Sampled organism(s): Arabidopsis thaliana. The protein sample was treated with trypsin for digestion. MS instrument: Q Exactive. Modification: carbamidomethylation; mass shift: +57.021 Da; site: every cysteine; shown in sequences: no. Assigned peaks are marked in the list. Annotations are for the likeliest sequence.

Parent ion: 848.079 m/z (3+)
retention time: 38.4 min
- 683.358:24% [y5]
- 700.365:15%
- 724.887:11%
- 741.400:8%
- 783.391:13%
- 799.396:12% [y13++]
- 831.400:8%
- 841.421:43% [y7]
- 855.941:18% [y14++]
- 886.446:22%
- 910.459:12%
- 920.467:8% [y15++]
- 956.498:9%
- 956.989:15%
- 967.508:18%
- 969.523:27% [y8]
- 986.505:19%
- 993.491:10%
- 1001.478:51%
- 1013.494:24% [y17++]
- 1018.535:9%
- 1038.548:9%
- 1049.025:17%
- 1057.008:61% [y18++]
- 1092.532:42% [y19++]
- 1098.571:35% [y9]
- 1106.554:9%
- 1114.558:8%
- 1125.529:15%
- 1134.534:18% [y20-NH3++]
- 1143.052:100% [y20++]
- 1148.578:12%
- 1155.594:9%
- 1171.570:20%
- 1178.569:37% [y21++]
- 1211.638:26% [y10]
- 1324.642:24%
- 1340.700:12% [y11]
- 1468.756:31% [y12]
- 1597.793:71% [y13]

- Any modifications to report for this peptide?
  No reportable modification.

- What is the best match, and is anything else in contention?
  WATASDAEIEQELEKGTPFTYR
Match confidence: confident

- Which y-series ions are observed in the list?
  y5, y7, y8, y9, y10, y11, y12, y13, y14, y15, y17, y18, y19, y20 and y21.